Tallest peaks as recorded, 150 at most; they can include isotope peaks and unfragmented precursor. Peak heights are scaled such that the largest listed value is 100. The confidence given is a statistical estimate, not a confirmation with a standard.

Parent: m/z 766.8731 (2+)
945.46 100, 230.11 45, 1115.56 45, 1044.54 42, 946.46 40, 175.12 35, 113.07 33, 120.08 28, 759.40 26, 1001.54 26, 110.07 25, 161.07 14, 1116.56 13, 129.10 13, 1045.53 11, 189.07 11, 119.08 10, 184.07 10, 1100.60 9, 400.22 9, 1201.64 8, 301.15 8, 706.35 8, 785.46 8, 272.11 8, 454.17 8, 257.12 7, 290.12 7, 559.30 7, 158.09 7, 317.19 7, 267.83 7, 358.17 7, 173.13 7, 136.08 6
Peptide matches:
- GMTQAVGEAEEIAAR - 99%
PTMs: none | Chemical formula: C62H105N19O24S | Mass error: +1.0 ppm | Bond coverage: 8 of 14
Ions assigned:
* 175.12 = y1
* 317.19 = y3
* 759.40 = y7
* 945.46 = y9
* 1044.54 = y10
* 1115.56 = y11
* 189.07 = b2
* 290.12 = b3
* 158.09 = y1-NH3
* 272.11 = b3-H2O
* 161.07 = a2
* 230.11 = int TQ
* 301.15 = int TQA
* 946.46 = y9 isotope
* 1116.56 = y11 isotope

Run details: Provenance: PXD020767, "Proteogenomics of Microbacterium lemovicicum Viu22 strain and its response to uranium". The biological material was derived from Microbacterium sp. LEw-1055. The sample: strain: Viu22. The digest was prepared with trypsin. Spectrometer: Q Exactive HF.